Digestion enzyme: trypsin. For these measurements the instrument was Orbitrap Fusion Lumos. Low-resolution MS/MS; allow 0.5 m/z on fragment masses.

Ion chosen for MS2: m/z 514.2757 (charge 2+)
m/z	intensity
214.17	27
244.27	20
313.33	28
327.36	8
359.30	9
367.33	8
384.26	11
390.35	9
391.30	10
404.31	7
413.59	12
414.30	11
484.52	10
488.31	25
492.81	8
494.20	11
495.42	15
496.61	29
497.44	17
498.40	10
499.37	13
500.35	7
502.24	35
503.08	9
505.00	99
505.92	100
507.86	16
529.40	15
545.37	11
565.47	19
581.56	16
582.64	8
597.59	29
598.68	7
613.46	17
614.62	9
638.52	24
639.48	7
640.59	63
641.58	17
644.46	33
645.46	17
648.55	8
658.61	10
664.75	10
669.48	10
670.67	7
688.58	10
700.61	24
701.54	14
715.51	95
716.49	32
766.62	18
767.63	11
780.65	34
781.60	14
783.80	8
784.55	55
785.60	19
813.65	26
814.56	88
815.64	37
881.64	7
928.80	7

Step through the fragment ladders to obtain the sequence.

The precursor appears at m/z 514.2757 with charge 2+; its neutral mass is 1026.537 Da.

Reading from the C-terminal end, the y series starts at water plus a proton (19.018):
y2 244.27: +225.25 = a mass that would fit K/Q + P
y3 359.30: +115.03 = D
y5 529.40: +170.10 = a mass that would fit A + V, or G + L/I
y6 644.46: +115.06 = D
y7 715.51: +71.05 = A
y8 814.56: +99.05 = V
Going from the last y ion to the whole peptide (MH+): 212.98 = a mass that would fit G + R, or N + V

b series, N-terminal end first, starting from the mass of a proton (1.007):
b2 214.17: +213.16 = a mass that would fit G + R, or N + V
b3 313.33: +99.16 = V
b4 384.26: +70.93 = A
b5 499.37: +115.11 = D
b7 669.48: +170.11 = a mass that would fit A + V, or G + L/I
b8 784.55: +115.07 = D
b9 881.64: +97.09 = P
Going from the last b ion to the whole peptide (MH+ minus water): 127.89 = K/Q

Sequence with mass gaps: [213.16 Da]VAD[170.11 Da]DP(K/Q).

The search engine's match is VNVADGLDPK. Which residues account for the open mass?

Gap 213.16 -> VN (213.111)
Gap 170.11 -> GL (170.106)
The peptide's calculated mass is 1026.535 Da.

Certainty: 99%
Fragment ions: 505.00 is prec-H2O^2; 715.51 is y7; 814.56 is y8; 784.55 is b8; 815.64 is y8 M+1; 644.46 is y6; 716.49 is y7 M+1; 313.33 is b3; 214.17 is b2; 244.27 is y2; 785.60 is b8 M+1; 645.46 is y6 M+1; 529.40 is y5; 499.37 is b5; 384.26 is b4; 669.48 is b7; 359.30 is y3; 367.33 is b4-NH3; 881.64 is b9